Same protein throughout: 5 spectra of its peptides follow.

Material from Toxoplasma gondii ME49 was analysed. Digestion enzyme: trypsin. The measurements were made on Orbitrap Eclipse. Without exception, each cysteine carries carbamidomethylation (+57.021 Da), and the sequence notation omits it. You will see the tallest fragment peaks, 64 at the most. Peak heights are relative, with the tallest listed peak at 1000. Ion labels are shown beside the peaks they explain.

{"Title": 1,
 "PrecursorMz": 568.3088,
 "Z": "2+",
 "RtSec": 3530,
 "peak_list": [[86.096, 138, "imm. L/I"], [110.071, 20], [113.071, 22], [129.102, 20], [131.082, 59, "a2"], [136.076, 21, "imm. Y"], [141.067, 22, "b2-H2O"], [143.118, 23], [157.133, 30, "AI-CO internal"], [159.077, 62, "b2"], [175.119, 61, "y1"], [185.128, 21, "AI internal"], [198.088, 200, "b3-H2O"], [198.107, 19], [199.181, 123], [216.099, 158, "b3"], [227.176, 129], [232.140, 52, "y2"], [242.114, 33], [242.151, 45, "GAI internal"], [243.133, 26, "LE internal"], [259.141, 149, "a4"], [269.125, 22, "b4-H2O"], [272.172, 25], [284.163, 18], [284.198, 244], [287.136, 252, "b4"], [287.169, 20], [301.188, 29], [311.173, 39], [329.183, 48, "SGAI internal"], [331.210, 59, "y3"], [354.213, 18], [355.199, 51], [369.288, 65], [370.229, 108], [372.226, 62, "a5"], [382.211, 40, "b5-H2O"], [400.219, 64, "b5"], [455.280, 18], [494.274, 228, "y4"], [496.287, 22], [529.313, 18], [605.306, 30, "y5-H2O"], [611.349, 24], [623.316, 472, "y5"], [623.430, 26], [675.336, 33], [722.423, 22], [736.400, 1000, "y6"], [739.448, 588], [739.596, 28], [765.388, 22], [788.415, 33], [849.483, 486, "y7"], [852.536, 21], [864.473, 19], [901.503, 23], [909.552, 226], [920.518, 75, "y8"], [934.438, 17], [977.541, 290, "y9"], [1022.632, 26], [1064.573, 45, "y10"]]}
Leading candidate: ASGAILEYVGR
Confidence: 0.99
Apparently also in the isolation window: ILGLPIERPK [z=2] - b2 227.176, b3 284.198, y4 529.313, y6 739.448, y7 852.536, y8 909.552, y9 1022.632

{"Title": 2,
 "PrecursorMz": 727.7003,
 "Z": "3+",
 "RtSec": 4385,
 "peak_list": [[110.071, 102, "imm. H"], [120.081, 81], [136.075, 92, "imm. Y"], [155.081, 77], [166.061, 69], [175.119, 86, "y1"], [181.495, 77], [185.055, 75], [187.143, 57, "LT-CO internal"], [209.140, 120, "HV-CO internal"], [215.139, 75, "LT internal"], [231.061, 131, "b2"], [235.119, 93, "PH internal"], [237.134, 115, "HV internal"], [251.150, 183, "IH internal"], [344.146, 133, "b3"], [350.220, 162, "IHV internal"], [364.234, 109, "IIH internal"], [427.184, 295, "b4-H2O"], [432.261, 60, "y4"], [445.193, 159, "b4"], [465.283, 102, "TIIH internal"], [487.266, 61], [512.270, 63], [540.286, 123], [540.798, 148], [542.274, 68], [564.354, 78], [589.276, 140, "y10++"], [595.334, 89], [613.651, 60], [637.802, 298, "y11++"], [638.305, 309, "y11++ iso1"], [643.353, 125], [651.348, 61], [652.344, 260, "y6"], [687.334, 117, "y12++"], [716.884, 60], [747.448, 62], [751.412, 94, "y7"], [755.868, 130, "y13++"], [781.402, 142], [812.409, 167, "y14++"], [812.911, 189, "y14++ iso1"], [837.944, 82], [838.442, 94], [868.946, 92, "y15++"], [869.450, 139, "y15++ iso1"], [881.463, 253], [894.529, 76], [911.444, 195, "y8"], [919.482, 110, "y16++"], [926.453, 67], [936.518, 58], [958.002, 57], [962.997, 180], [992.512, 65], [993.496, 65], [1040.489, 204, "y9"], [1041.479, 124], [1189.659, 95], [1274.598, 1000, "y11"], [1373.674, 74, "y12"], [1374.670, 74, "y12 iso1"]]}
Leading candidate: DDLTIIHVPHECVGYVTGR
Confidence: 0.99

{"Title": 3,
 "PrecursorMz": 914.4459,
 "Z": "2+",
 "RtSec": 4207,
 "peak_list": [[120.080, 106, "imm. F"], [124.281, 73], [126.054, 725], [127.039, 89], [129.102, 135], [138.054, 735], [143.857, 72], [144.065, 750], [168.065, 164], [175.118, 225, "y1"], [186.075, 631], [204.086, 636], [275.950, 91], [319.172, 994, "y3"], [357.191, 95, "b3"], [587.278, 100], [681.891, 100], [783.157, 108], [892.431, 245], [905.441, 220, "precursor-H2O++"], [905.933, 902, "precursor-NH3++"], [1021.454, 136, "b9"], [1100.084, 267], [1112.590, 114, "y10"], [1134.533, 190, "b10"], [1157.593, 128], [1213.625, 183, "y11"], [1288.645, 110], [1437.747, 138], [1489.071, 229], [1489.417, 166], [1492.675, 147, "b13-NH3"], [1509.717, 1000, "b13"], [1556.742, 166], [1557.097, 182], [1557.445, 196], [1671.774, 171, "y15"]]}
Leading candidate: RAEEETGTFIFLDGSR
Confidence: 0.99

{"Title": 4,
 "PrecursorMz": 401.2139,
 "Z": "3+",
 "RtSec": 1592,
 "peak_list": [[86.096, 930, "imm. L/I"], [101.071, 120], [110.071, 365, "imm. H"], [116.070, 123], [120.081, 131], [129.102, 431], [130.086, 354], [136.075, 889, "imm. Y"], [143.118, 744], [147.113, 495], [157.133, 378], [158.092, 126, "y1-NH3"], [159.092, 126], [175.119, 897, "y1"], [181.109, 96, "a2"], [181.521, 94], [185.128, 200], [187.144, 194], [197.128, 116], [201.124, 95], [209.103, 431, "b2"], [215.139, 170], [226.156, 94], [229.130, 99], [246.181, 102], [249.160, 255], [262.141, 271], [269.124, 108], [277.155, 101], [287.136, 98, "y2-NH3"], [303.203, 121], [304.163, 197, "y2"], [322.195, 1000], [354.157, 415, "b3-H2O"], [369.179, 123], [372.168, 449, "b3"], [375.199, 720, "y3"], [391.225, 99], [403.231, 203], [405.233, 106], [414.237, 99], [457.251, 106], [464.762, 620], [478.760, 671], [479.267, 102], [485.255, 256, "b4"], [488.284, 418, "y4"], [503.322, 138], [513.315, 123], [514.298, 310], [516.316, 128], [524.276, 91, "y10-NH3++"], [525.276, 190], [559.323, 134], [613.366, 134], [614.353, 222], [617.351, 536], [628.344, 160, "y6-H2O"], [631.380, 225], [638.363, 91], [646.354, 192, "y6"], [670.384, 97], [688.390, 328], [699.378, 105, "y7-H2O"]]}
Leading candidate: HAYIAGTLAER
Confidence: 0.90

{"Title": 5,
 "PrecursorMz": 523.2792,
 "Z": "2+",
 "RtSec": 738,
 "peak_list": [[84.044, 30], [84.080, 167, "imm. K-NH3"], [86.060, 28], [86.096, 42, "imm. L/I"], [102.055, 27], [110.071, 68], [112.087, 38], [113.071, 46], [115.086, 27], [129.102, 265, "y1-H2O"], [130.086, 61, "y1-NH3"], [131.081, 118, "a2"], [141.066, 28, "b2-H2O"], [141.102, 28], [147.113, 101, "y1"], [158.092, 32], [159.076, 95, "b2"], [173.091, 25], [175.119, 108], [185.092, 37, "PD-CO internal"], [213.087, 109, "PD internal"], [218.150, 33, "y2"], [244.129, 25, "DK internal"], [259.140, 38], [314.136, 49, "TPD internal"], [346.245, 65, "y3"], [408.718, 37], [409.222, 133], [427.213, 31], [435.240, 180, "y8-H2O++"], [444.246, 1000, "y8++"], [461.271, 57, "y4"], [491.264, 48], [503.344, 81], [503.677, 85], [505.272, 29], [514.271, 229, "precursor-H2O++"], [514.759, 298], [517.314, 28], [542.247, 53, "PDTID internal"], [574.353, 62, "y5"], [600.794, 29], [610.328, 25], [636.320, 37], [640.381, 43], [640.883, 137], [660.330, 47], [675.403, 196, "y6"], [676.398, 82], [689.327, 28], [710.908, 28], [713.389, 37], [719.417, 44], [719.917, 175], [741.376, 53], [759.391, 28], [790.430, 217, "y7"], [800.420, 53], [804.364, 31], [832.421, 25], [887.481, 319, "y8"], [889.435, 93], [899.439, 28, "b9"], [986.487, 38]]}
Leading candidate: GTPDTIDKAK
Confidence: 0.99

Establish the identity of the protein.
Domain K-type RNA binding proteins family protein (TGME49_235930, A0A125YQ54).

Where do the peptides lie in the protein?
GTPDTIDKAK (159-168), DDLTIIHVPHECVGYVTGR (192-210), ASGAILEYVGR (313-323), HAYIAGTLAER (324-334), RAEEETGTFIFLDGSR (385-400).

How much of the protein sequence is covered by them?
covered=67; length=570 residues; coverage=12%